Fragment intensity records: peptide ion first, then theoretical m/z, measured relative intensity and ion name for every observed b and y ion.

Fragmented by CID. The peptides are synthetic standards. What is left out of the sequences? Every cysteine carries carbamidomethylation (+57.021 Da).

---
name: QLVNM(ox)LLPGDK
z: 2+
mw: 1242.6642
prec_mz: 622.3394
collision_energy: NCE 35
mz_values: [242.15, 262.14, 319.16, 341.22, 416.21, 452.23, 501.77, 529.30, 558.31, 642.38, 715.38, 789.42, 828.46, 903.46, 1002.53, 1097.57, 1115.61]
intensity_values: [2, 2, 2, 3, 100, 5, 4, 12, 3, 6, 12, 3, 20, 10, 8, 2, 3]
label: ["b2", "y2", "y3", "b3", "y4", "y8 2+", "y9 2+", "y5", "y10 2+", "y6", "b6", "y7", "b7", "y8", "y9", "b10", "y10"]

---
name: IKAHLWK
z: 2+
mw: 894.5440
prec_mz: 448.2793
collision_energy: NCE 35
mz_values: [147.11, 225.64, 242.19, 313.22, 333.19, 375.23, 391.74, 563.37, 583.34, 654.37, 749.45, 782.47]
intensity_values: [4, 2, 13, 3, 12, 3, 31, 10, 12, 100, 19, 8]
label: ["y1", "b4 2+", "b2", "b3", "y2", "b6 2+", "y6 2+", "b5", "y4", "y5", "b6", "y6"]

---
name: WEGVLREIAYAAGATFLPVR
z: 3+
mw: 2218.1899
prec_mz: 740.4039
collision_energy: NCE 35
mz_values: [242.67, 274.19, 316.13, 371.24, 373.15, 430.75, 466.27, 472.22, 484.32, 492.27, 527.79, 583.32, 585.30, 609.32, 618.84, 631.39, 644.84, 675.38, 680.36, 708.87, 732.44, 744.39, 794.91, 803.48, 817.95, 860.50, 868.44, 870.45, 874.50, 924.03, 924.99, 931.54, 952.54, 973.51, 983.53, 1002.57, 1017.06, 1023.05, 1054.57, 1217.63, 1236.67, 1288.67, 1359.71, 1416.73, 1487.76]
intensity_values: [2, 1, 2, 43, 3, 1, 63, 1, 53, 2, 2, 3, 3, 17, 2, 58, 42, 4, 73, 40, 53, 1, 31, 16, 1, 49, 40, 3, 3, 2, 100, 11, 3, 7, 3, 9, 1, 4, 8, 3, 2, 1, 2, 1, 1]
label: ["y4 2+", "y2", "b2", "y3", "b3", "y8 2+", "y9 2+", "b4", "y4", "b8 2+", "b9 2+", "y11 2+", "b5", "b10 2+", "y12 2+", "y5", "b11 2+", "y13 2+", "b12 2+", "b13 2+", "y6", "b14 2+", "b15 2+", "y7", "y15 2+", "y8", "b16 2+", "b7", "y16 2+", "y17 2+", "b17 2+", "y9", "y18 2+", "b18 2+", "b8", "y10", "y19 2+", "b19 2+", "b9", "b10", "y12", "b11", "b12", "b13", "b14"]

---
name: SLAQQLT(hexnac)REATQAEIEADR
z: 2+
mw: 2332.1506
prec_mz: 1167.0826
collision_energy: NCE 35
mz_values: [361.18, 490.23, 603.31, 616.79, 641.36, 694.84, 732.35, 803.39, 903.45, 922.47, 931.45, 945.49, 967.48, 1031.51, 1032.50, 1067.02, 1080.03, 1101.59, 1103.53, 1123.57, 1230.63, 1232.58, 1301.67, 1388.68, 1402.72, 1530.78, 1692.80, 1730.86, 1843.94, 1972.98]
intensity_values: [12, 20, 82, 2, 8, 11, 21, 17, 7, 1, 17, 1, 7, 10, 48, 80, 9, 12, 100, 34, 45, 43, 10, 5, 6, 10, 3, 76, 13, 70]
label: ["y3", "y4", "y5", "y11 2+", "b6", "y12 2+", "y6", "y7", "y14 2+", "b15 2+", "y8", "b7", "y15 2+", "y16 2+", "y9", "y17 2+", "b18 2+", "b8", "y10", "y18 2+", "b9", "y11", "b10", "y12", "b11", "b12", "y13", "b14", "b15", "b16"]

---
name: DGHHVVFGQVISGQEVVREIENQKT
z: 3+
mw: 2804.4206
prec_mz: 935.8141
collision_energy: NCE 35
mz_values: [310.11, 431.22, 447.17, 489.23, 490.26, 538.77, 546.24, 595.31, 619.30, 638.83, 645.31, 731.37, 732.39, 765.40, 792.38, 795.89, 808.92, 845.42, 849.40, 861.43, 865.46, 894.96, 914.99, 973.01, 977.46, 979.02, 1007.53, 1017.53, 1037.53, 1076.53, 1081.07, 1094.07, 1116.60, 1130.60, 1158.59, 1180.13, 1189.61, 1215.67, 1248.66, 1276.64, 1279.64, 1344.71, 1529.79, 1616.82]
intensity_values: [4, 2, 9, 3, 5, 3, 16, 1, 3, 1, 10, 1, 2, 4, 7, 3, 3, 5, 2, 2, 3, 4, 2, 4, 4, 3, 25, 3, 11, 5, 48, 19, 3, 100, 30, 62, 8, 14, 57, 1, 27, 1, 1, 2]
label: ["b3", "y7 2+", "b4", "b9 2+", "y4", "b10 2+", "b5", "b11 2+", "y5", "b12 2+", "b6", "b14 2+", "y6", "y13 2+", "b7", "b15 2+", "y14 2+", "b16 2+", "b8", "y7", "y15 2+", "b17 2+", "y16 2+", "b18 2+", "b9", "y17 2+", "y18 2+", "y8", "b19 2+", "b10", "y19 2+", "b20 2+", "y9", "y20 2+", "b21 2+", "y21 2+", "b11", "y10", "y22 2+", "b12", "b23 2+", "y11", "y13", "y14"]

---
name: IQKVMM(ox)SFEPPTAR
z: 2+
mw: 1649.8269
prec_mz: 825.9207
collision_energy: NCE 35
mz_values: [242.15, 370.24, 444.26, 452.73, 469.31, 541.31, 600.35, 604.30, 641.30, 652.82, 670.35, 703.35, 705.35, 738.86, 747.39, 769.38, 817.42, 834.42, 904.45, 981.49, 1051.49, 1110.53, 1182.53, 1207.58, 1281.60, 1405.69, 1409.69, 1476.72]
intensity_values: [2, 3, 2, 2, 13, 100, 7, 4, 4, 6, 11, 2, 35, 1, 6, 8, 62, 1, 15, 5, 10, 44, 28, 2, 16, 1, 5, 4]
label: ["b2", "b3", "y4", "y8 2+", "b4", "y5", "b5", "b10 2+", "y11 2+", "b11 2+", "y6", "b12 2+", "y12 2+", "b13 2+", "b6", "y13 2+", "y7", "b7", "y8", "b8", "y9", "b9", "y10", "b10", "y11", "b12", "y12", "b13"]

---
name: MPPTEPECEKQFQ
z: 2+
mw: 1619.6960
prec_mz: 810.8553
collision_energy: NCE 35
mz_values: [294.14, 326.15, 427.20, 533.24, 550.30, 556.24, 600.26, 653.30, 664.29, 679.34, 696.81, 737.82, 745.34, 782.34, 839.37, 942.37, 968.41, 1065.47, 1071.41, 1194.51, 1199.51, 1295.56, 1327.57, 1392.61, 1474.63]
intensity_values: [7, 1, 3, 2, 6, 33, 2, 5, 9, 12, 45, 14, 100, 13, 7, 3, 2, 76, 4, 6, 11, 3, 5, 26, 5]
label: ["y2", "b3", "b4", "y8 2+", "y4", "b5", "b10 2+", "b6", "b11 2+", "y5", "y11 2+", "b12 2+", "y12 2+", "b7", "y6", "b8", "y7", "y8", "b9", "y9", "b10", "y10", "b11", "y11", "b12"]

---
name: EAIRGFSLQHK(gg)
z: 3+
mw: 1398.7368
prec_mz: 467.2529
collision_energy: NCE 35
mz_values: [199.61, 201.09, 261.16, 264.15, 320.18, 337.68, 363.70, 381.20, 398.21, 437.74, 465.74, 501.77, 526.27, 527.29, 543.79, 570.30, 600.34, 635.85, 639.36, 674.36, 726.39, 761.39, 874.48, 930.48]
intensity_values: [9, 7, 31, 7, 61, 6, 100, 4, 37, 14, 2, 5, 54, 16, 20, 23, 35, 9, 53, 4, 78, 2, 2, 1]
label: ["y2 2+", "b2", "y1", "b5 2+", "y4 2+", "b6 2+", "y5 2+", "b7 2+", "y2", "b8 2+", "y7 2+", "b9 2+", "y3", "b5", "y8 2+", "b10 2+", "y9 2+", "y10 2+", "y4", "b6", "y5", "b7", "b8", "y7"]

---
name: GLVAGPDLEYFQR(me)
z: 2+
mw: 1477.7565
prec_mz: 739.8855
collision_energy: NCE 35
mz_values: [270.18, 317.19, 341.22, 398.24, 464.26, 495.29, 541.27, 569.78, 605.30, 610.32, 627.32, 654.83, 711.37, 723.40, 756.37, 852.45, 869.45, 984.48, 1015.51, 1081.53, 1138.55, 1162.58, 1209.59, 1290.64, 1308.66]
intensity_values: [13, 3, 17, 23, 10, 3, 23, 25, 97, 4, 28, 49, 94, 25, 94, 13, 8, 3, 7, 100, 87, 3, 32, 5, 2]
label: ["b3", "y2", "b4", "b5", "y3", "b6", "y8 2+", "y9 2+", "y10 2+", "b7", "y4", "y11 2+", "y12 2+", "b8", "y5", "b9", "y6", "y7", "b10", "y8", "y9", "b11", "y10", "b12", "y11"]

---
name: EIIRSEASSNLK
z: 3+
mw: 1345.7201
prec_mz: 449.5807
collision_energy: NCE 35
mz_values: [274.66, 310.17, 356.22, 374.24, 400.22, 418.21, 443.74, 461.27, 487.25, 496.26, 548.30, 552.80, 600.81, 609.35, 619.34]
intensity_values: [11, 51, 83, 6, 2, 6, 6, 17, 9, 43, 57, 19, 4, 4, 100]
label: ["y5 2+", "y6 2+", "b3", "y3", "b7 2+", "y8 2+", "b8 2+", "y4", "b9 2+", "y9 2+", "y5", "y10 2+", "b11 2+", "y11 2+", "y6"]

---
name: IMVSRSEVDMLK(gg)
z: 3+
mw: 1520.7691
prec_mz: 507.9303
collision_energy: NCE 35
mz_values: [245.13, 261.16, 337.69, 344.20, 374.24, 402.21, 424.71, 431.23, 451.74, 546.28, 574.78, 587.33, 589.80, 620.31, 631.32, 639.33, 674.37, 704.85, 719.38, 803.41, 902.48, 1017.50, 1148.54]
intensity_values: [13, 17, 1, 2, 9, 4, 1, 1, 6, 2, 9, 2, 11, 5, 7, 100, 2, 20, 2, 2, 1, 5, 2]
label: ["b2", "y1", "b6 2+", "b3", "y2", "b7 2+", "y6 2+", "b4", "b8 2+", "y8 2+", "b10 2+", "b5", "y9 2+", "y4", "b11 2+", "y10 2+", "b6", "y11 2+", "y5", "b7", "b8", "b9", "b10"]